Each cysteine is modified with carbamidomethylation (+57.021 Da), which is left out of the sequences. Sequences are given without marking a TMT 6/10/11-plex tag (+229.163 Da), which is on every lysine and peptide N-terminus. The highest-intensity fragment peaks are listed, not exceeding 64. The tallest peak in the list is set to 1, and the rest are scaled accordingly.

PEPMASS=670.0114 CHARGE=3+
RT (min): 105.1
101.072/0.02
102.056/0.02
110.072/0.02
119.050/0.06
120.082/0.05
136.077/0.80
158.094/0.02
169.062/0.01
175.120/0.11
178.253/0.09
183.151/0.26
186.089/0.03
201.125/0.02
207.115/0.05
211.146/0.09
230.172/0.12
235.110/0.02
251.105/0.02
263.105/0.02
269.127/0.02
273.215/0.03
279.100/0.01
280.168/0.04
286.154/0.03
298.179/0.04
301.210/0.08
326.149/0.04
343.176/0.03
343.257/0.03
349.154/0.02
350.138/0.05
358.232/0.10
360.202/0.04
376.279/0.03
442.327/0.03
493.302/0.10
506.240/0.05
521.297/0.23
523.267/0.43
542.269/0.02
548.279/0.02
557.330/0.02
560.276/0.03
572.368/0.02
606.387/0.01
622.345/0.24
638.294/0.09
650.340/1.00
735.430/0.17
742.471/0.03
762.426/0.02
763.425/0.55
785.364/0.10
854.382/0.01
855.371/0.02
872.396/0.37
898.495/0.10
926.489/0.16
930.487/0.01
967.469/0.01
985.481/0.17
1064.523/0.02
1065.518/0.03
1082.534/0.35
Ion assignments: 175.120 is y1 +R, 360.202 is y3 +GQ, 523.267 is y4 +Y, 638.294 is y5 +D, 785.364 is y6 +F, 872.396 is y7 +S, 985.481 is y8 +L, 1082.534 is y9 +P, 301.210 is b1 +A, 358.232 is b2 +G, 521.297 is b3 +Y, 650.340 is b4 +E, 763.425 is b5 +L, 926.489 is b6 +Y, 158.094 is y1-17, 286.154 is y2-17, 343.176 is y3-17, 506.240 is y4-17, 854.382 is y7-18, 855.371 is y7-17, 967.469 is y8-18, 1064.523 is y9-18, 1065.518 is y9-17, 273.215 is a1, 493.302 is a3, 622.345 is a4, 735.430 is a5, 898.495 is a6, 183.151 is int PL-28, 186.089 is int GQ, 201.125 is int LS, 207.115 is int SF-28, 211.146 is int PL, 235.110 is int SF, 251.105 is int DY-28, 263.105 is int FD, 279.100 is int DY, 280.168 is int PLS-18, 298.179 is int PLS, 349.154 is int YGQ, 350.138 is int GYE, 560.276 is int PLSFD, 101.072 is immonium Q, 102.056 is immonium E, 120.082 is immonium F, 136.077 is immonium Y, 230.172 is whole tag
Plausible peptides: {"AGYELYPLSFDYGQR": 0.99}
Calculated monoisotopic mass: 2006.9941 Da
Precursor error: +9.1 ppm
Intensity explained: 93%

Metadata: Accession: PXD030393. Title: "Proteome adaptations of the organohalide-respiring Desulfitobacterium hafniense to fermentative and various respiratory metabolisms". Source organism: Desulfitobacterium hafniense DCB-2. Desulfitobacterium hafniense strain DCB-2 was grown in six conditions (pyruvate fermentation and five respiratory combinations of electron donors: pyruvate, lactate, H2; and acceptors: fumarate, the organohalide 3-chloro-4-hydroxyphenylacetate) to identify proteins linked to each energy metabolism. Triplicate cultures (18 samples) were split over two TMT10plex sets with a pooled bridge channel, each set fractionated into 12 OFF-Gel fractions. Experimental condition: strain: DCB-2; material: cells; extract: OFF-Gel peptide fraction; fraction: 01. The protein sample was treated with trypsin for digestion. Peptides were fragmented with HCD and the spectra were recorded on Orbitrap Fusion Lumos.